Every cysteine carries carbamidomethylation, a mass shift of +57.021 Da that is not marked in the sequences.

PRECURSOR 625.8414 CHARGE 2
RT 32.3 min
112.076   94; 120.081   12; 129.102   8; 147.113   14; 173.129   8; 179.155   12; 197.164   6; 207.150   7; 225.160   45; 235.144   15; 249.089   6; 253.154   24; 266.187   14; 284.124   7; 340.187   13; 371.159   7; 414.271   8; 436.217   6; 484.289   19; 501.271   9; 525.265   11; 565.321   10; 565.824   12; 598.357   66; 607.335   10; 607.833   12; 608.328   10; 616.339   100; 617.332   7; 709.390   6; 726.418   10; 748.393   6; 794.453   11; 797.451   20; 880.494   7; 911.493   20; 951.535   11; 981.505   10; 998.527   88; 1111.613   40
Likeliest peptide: [Acetyl]-PLSNAQPSGPLK
P(correct): 99%
Chemical formula: C55H91N15O18 | Calculated monoisotopic mass: 1249.6667 Da | Precursor mass error: +1.3 ppm | Matched intensity: 63% | Cleavages seen: 8 of 11 | Protein: Myosin light chain kinase, smooth muscle (MYLK, Q15746) | Position in protein: 1013-1024 | Protein's organism: Homo sapiens | Order not fixed by the main ion series: P7-S8, G9-L11
Matched peaks: {"a1": 112.08, "y1-H2O": 129.10, "y1": 147.11, "a2": 225.16, "b2-H2O": 235.14, "b2": 253.15, "b3": 340.19, "y4": 414.27, "b4-H2O": 436.22, "b5": 525.27, "y6": 598.36, "precursor-NH3 2+": 617.33, "y7-NH3": 709.39, "y7": 726.42, "y8": 797.45, "y9": 911.49, "y10-NH3": 981.51, "y10": 998.53, "y11": 1111.61}

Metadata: In terms of species, the sample is from Homo sapiens. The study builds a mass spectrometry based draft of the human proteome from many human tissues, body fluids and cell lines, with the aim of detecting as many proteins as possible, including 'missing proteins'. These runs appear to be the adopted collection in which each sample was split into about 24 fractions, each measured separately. Digested with trypsin. MS2 fragmentation method: HCD.